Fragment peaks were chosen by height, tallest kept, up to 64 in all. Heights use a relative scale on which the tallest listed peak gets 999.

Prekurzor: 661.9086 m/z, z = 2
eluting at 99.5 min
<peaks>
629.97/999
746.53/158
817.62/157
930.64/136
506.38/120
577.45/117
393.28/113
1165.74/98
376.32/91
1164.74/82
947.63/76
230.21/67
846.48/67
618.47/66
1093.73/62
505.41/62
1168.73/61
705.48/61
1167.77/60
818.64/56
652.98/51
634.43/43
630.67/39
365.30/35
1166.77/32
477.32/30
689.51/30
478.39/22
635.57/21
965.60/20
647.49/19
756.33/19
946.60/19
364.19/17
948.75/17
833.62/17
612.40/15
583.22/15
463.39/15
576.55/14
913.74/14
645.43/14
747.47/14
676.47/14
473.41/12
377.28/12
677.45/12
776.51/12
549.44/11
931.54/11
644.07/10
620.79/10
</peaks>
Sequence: [+229.1629]-YLAGALEK[+229.1629]
Probability: 99%
Also possible: -
Elemental formula: C56[13C]8H105N11[15N]2O16; Calculated mass: 1321.8011 Da; Matched intensity: 42%; Cleavages seen: 7 of 7; Taxon: Homo sapiens; Order not fixed by the main ion series: none
Interpreted peaks:
<peaks>
629.97/999 = unknown
746.53/158 = y5
817.62/157 = y6
930.64/136 = y7
506.38/120 = b2
577.45/117 = b3
393.28/113 = b1
1165.74/98 = unknown
376.32/91 = y1
1164.74/82 = unknown
947.63/76 = b7
230.21/67 = unknown
846.48/67 = unknown
618.47/66 = y3
1093.73/62 = unknown
505.41/62 = y2
1168.73/61 = unknown
705.48/61 = b5
1167.77/60 = unknown
818.64/56 = unknown
652.98/51 = precursor-H2O++
634.43/43 = b4
630.67/39 = unknown
365.30/35 = a1
1166.77/32 = unknown
477.32/30 = unknown
689.51/30 = y4
478.39/22 = unknown
635.57/21 = b4 iso1
965.60/20 = unknown
647.49/19 = unknown
756.33/19 = unknown
946.60/19 = unknown
364.19/17 = unknown
948.75/17 = b7 iso1
833.62/17 = unknown
612.40/15 = unknown
583.22/15 = unknown
463.39/15 = unknown
576.55/14 = unknown
913.74/14 = unknown
645.43/14 = unknown
747.47/14 = y5 iso1
676.47/14 = unknown
473.41/12 = unknown
377.28/12 = y1 iso1
677.45/12 = unknown
776.51/12 = unknown
549.44/11 = unknown
931.54/11 = y7 iso1
644.07/10 = unknown
620.79/10 = unknown
</peaks>

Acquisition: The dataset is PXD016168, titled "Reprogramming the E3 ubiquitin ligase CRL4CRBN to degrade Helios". The material is from Homo sapiens. The study develops small-molecule molecular glues that reprogram the CRL4-CRBN E3 ligase to degrade the Treg transcription factor Helios. Global proteomics in Jurkat cells treated with DMSO (triplicate) or 1 µM of compound ALV1 or ALV2 for 4 hours assesses degradation selectivity, with all conditions multiplexed in one TMT 11-plex pool analysed as 24 fractions. Sample details: run type: fraction series; strain: Jurkat; material: cells; health: T-cell acute lymphoblastic leukemia cell line; time: 4 hours; tmt channels: vehicle (DMSO) x3, ALV1 1 µM, ALV2 1 µM; fraction: 14. The peptides result from digestion with trypsin. Tandem mass spectra were obtained on Orbitrap Fusion Lumos by means of CID fragmentation. Fragment m/z values are accurate only to about 0.5.